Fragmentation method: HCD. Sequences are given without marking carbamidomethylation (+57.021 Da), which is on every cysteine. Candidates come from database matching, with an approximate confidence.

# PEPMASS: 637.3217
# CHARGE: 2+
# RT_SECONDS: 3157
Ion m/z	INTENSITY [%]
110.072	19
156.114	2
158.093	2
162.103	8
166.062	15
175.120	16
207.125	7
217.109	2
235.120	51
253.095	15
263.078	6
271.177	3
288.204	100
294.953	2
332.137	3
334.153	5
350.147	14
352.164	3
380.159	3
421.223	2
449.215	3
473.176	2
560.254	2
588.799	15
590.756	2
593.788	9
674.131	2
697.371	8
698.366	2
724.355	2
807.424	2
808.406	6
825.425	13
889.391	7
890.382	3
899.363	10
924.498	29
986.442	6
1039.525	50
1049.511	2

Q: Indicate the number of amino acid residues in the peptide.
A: 10 residues in total.

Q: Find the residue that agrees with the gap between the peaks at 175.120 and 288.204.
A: The gap is 113.084, which matches leucine or isoleucine (L/I), residue mass 113.084.

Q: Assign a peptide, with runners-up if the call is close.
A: PHDVQFFDLR (very strong)

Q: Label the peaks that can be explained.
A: y1 = 175.120, y2 = 288.204, y5 = 697.371, y6 = 825.425, y7 = 924.498, y8 = 1039.525, y9²⁺ = 588.799, b2 = 235.120, b3 = 350.147, b4 = 449.215, b8 = 986.442, y1-NH3 = 158.093, y2-NH3 = 271.177, y6-H2O = 807.424, y6-NH3 = 808.406, b2-H2O = 217.109, b3-H2O = 332.137, b5-NH3 = 560.254, a2 = 207.125, a4 = 421.223, internal-HD = 253.095, internal-HDV = 352.164, immonium H = 110.072

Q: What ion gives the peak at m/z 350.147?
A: The ion at m/z 350.147 is b3, corresponding to the first 3 residues (PHD), charge 1+.

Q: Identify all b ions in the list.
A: b2, b3, b4 and b8.

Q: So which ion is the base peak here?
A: That peak, m/z 288.204, is y2: the last 2 residues (LR), charge 1+.

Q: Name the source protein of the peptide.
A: Chaperone Ric-8A (RIC8A, Q9NPQ8), residues 157 to 166.